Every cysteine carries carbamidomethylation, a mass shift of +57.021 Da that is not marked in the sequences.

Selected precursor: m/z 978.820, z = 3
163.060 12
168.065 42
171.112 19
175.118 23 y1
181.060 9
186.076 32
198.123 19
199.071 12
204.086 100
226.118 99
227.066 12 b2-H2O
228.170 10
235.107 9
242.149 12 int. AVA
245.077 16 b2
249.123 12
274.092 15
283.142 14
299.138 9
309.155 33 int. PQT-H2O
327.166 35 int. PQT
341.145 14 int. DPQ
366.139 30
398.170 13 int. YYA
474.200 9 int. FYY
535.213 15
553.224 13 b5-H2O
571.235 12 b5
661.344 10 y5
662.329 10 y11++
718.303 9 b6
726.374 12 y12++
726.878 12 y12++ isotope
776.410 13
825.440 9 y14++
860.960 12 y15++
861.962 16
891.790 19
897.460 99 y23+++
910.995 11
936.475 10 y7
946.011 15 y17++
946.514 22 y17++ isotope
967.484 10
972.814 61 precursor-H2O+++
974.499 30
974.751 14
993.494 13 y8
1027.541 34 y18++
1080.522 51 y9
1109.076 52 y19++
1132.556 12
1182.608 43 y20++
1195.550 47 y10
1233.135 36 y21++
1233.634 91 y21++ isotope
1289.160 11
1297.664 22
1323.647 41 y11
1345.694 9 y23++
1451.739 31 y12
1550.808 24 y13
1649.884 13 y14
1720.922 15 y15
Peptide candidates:
#1 EDPQTFYYAVAVVKKDSGFQMNQLR	0.99
Explained intensity: 61%
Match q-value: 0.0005
Observed mass: 2933.438 Da

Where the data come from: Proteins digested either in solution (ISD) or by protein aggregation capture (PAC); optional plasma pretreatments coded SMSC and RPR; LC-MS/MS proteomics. Proteolytic enzyme: trypsin. Peptides were fragmented with HCD.